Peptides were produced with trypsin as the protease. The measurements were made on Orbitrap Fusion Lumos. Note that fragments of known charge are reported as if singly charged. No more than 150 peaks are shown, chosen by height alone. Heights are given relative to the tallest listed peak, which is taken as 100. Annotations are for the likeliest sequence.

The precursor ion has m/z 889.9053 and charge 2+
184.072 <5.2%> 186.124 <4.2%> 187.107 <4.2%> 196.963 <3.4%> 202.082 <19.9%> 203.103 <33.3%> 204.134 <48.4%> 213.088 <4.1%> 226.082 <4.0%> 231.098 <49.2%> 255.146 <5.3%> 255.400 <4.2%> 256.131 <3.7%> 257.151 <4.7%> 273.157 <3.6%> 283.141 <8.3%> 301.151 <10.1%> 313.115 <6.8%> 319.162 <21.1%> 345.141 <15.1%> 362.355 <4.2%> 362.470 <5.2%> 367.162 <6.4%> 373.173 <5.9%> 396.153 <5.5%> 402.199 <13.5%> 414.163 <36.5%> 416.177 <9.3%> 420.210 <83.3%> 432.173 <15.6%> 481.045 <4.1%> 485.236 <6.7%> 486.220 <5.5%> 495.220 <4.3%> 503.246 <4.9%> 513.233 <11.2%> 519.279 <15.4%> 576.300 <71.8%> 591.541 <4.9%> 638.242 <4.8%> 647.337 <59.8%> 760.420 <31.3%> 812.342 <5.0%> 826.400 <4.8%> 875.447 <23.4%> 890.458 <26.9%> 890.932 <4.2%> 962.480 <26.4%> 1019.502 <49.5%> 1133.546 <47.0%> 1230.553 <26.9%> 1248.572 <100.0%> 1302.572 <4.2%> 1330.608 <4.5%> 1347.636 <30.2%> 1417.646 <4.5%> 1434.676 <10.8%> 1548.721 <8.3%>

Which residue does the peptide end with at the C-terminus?
Lysine, symbol K.

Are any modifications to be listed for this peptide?
No modification to report.

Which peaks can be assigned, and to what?
204.134 is y2 +GK, 319.162 is y3 +D, 420.210 is y4 +T, 519.279 is y5 +V, 576.300 is y6 +G, 647.337 is y7 +A, 760.420 is y8 +L, 875.447 is y9 +D, 962.480 is y10 +S, 1019.502 is y11 +G, 1133.546 is y12 +N, 1248.572 is y13 +D, 1347.636 is y14 +V, 1434.676 is y15 +S, 1548.721 is y16 +N, 231.098 is b2 +TE, 345.141 is b3 +N, 432.173 is b4 +S, 186.124 is y2-18, 187.107 is y2-17, 301.151 is y3-18, 402.199 is y4-18, 1230.553 is y13-18, 1330.608 is y14-17, 1417.646 is y15-17, 213.088 is b2-18, 414.163 is b4-18, 513.233 is b5-18, 203.103 is a2, 184.072 is NS-18 internal, 202.082 is NS internal, 373.173 is GSDL internal, 416.177 is NSVD internal

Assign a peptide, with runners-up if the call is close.
TENSVDNGSDLAGVTDGK
ID confidence: 99%

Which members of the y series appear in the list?
y2, y3, y4, y5, y6, y7, y8, y9, y10, y11, y12, y13, y14, y15 and y16.

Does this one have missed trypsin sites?
None present.

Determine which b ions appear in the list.
b2, b3 and b4.